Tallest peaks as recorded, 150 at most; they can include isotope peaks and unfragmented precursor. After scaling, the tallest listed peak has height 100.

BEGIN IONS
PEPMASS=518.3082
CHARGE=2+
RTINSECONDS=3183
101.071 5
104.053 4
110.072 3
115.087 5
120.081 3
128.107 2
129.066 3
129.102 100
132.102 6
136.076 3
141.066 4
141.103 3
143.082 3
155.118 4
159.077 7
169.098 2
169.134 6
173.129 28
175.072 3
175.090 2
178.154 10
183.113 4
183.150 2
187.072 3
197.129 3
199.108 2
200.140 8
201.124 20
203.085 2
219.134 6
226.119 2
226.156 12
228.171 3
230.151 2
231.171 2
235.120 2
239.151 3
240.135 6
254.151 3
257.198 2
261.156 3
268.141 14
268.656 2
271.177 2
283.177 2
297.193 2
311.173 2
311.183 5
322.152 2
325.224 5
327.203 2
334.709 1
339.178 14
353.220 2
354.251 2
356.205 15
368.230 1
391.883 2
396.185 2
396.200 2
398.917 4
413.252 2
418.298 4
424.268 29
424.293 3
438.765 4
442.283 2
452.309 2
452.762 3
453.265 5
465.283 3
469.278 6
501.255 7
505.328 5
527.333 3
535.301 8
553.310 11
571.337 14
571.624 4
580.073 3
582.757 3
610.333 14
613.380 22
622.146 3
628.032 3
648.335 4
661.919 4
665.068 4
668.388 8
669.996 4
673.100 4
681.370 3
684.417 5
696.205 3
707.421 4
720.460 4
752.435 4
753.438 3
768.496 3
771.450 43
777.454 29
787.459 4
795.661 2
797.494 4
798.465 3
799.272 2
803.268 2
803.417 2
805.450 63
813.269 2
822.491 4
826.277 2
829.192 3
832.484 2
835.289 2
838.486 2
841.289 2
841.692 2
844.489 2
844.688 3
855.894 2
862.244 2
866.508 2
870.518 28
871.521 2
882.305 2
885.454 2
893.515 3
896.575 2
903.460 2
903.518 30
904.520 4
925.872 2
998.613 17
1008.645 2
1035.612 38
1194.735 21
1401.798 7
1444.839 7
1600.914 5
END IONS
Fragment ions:
immonium H 110.07
immonium F 120.08
y1 132.10
y2 231.17
b3 311.18
y3 368.23
b4 424.27
b8++ 452.76
y4 465.28
b5 571.34
b6 668.39
a7 777.45
b7 805.45
y7 822.49
precursor 1035.61
Hits:
1. GRPLFPHVL - 0.99
Formula: C50H78N14O10
Share of listed intensity explained: 22%
Cleavages seen: 7 of 8
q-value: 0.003
Protein: Heterogeneous nuclear ribonucleoprotein U (HNRNPU, Q00839)
Organism: Homo sapiens

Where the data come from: The sample derives from Homo sapiens. Immunopeptidomics of the human ECN90 beta-cell line, resting or exposed to interferon-alpha, to see how the cytokine changes the HLA class I peptide repertoire. Only interferon-alpha-treated runs are present in this subset, with biological replicates split into odd and even HPLC fractions. Sample conditions: strain: ECN90 beta-cell line; material: pancreatic beta cells; treatment: interferon-alpha; fraction: odd HPLC fractions pool. There was no protease digestion in this experiment. MS/MS acquired on Q Exactive HF.